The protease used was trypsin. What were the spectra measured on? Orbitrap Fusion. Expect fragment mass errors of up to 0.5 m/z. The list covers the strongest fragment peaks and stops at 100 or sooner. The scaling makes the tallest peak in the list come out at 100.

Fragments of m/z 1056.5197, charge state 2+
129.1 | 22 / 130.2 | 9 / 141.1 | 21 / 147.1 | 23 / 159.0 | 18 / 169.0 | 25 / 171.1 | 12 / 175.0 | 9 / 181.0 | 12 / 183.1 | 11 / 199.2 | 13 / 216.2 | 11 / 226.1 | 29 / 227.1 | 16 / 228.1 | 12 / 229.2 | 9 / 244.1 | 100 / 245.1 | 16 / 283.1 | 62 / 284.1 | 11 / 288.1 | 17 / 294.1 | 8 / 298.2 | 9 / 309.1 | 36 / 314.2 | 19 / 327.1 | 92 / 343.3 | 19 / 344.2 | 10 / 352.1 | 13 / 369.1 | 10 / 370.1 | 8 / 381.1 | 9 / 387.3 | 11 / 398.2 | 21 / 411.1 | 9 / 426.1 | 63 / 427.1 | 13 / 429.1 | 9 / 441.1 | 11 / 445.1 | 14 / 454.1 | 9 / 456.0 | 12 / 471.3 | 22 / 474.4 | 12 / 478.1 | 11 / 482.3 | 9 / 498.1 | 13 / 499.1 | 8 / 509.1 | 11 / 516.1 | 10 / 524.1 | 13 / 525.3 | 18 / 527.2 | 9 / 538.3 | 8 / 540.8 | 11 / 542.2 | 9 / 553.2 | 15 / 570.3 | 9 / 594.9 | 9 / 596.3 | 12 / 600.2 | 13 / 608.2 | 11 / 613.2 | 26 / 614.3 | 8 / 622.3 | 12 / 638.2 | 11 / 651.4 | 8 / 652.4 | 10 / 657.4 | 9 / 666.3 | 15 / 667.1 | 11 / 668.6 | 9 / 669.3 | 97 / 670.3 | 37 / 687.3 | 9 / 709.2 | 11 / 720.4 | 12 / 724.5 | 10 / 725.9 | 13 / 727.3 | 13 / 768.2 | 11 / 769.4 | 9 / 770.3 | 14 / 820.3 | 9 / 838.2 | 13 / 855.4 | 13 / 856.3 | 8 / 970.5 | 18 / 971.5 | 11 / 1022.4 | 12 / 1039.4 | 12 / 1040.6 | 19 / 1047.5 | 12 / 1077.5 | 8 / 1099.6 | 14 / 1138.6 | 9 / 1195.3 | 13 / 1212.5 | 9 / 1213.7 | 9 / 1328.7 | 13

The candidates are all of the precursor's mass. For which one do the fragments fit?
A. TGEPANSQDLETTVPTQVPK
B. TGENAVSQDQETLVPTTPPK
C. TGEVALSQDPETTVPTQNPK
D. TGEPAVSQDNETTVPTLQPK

Select A (TGEPANSQDLETTVPTQVPK). Matched b and y ions by option: 14 for A, 8 for B, 5 for C and 7 for D.

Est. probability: 90%
Peaks accounted for: 147.1 y1, 244.1 y2, 343.3 y3, 471.3 y4, 669.3 y6, 970.5 y9, 1099.6 y10, 159.0 b2, 288.1 b3, 456.0 b5, 570.3 b6, 657.4 b7, 129.1 y1-H2O, 226.1 y2-H2O, 652.4 y6-NH3, 141.1 b2-H2O, 553.2 b6-NH3, 768.2 b8-NH3, 542.2 a6, 1047.5 precursor-H2O++, 670.3 y6 13C, 971.5 y9 13C